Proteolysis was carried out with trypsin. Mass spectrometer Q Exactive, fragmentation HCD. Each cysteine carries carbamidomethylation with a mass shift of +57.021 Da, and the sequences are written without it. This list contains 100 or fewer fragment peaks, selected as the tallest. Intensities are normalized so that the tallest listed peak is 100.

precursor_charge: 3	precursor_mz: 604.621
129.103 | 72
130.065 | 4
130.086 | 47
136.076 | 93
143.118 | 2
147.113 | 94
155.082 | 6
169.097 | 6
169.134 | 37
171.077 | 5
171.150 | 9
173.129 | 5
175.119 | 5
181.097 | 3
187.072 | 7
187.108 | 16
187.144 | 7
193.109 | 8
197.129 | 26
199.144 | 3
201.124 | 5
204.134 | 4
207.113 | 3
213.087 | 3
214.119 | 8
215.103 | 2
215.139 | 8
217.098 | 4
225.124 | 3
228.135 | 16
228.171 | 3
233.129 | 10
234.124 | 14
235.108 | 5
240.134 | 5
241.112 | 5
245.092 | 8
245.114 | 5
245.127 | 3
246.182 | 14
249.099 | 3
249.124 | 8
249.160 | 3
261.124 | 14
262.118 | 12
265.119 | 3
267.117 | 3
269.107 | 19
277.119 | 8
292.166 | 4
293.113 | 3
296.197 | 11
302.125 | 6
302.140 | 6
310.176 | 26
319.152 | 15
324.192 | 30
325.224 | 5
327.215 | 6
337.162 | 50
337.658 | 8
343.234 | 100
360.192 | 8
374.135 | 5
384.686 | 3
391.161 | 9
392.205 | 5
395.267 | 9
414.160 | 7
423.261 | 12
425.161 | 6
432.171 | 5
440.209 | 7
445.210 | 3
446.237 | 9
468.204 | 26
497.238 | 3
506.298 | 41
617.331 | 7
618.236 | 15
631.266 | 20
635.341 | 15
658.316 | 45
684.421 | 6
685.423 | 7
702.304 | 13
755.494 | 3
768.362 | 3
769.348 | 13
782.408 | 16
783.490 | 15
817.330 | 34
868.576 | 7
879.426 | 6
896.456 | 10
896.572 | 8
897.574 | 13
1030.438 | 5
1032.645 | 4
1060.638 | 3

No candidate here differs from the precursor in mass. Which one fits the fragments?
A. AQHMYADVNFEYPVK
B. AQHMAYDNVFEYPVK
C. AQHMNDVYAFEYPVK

AQHMYADVNFEYPVK, option A.

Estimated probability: 99%
Interpreted peaks:
ion	m/z
y3+	343.234
y1+	147.113
imm(Y)	136.076
y1-H2O+	129.103
b3+	337.162
y1-NH3+	130.086
y4+	506.298
internal-PV-CO	169.134
b7+	817.330
internal-PV	197.129
b4+	468.204
b5+	631.266
internal-HM	269.107
internal-DV-CO	187.108
y6+	782.408
y5+	635.341
b3-H2O+	319.152
internal-YP	261.124
internal-NF-CO	234.124
y2+	246.182
b6+	702.304
internal-NF	262.118
y7+	896.456
internal-YP-CO	233.129
internal-NFE	391.161
internal-FE	277.119
internal-VN	214.119
internal-FE-CO	249.124
internal-YPV	360.192
a4+	440.209
y5-H2O+	617.331
internal-AD	187.072
y7-NH3+	879.426
y3-H2O+	325.224
internal-HM-CO	241.112
internal-YA	235.108
internal-HMY	432.171
b9+	1030.438
internal-YA-CO	207.113
internal-EY	293.113
internal-EY-CO	265.119
y2-H2O+	228.171
internal-DV	215.103